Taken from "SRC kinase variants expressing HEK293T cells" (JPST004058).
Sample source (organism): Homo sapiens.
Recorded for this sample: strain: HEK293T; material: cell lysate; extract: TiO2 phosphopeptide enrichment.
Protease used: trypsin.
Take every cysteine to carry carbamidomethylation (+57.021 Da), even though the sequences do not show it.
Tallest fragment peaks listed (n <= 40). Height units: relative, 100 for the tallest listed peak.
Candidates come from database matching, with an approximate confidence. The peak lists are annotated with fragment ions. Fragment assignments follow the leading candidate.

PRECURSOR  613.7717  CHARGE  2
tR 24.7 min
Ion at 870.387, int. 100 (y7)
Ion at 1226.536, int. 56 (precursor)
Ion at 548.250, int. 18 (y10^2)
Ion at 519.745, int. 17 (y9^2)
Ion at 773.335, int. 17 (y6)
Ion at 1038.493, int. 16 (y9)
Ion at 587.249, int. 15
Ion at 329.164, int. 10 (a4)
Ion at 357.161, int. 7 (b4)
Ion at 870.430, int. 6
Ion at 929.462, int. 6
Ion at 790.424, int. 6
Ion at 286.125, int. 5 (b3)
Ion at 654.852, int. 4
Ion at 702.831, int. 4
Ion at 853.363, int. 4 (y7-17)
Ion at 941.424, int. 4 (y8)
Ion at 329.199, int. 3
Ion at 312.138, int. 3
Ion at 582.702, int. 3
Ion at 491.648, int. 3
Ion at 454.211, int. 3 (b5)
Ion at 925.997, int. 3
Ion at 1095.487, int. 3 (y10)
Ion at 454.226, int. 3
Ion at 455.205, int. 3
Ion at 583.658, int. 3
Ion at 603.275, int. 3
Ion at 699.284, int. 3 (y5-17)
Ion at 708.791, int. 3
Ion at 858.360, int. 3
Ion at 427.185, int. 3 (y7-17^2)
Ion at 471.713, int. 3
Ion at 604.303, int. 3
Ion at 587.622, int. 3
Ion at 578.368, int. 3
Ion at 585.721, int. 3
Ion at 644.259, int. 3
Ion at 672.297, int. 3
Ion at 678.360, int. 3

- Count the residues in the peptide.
  The peptide has 11 residues.

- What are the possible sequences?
    MGPAPGQGLY[Phospho]R	confident, 99%

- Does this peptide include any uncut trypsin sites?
  Count: 0.

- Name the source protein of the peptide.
  SWI/SNF-related matrix-associated actin-dependent regulator of chromatin subfamily D member 1 (SMARCD1, Q96GM5), residues 40 to 50.

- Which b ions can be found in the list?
  b3, b4 and b5.

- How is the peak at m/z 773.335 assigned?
  What appears at m/z 773.335 is y6, namely the last 6 residues (GQGLYR), charge 1+.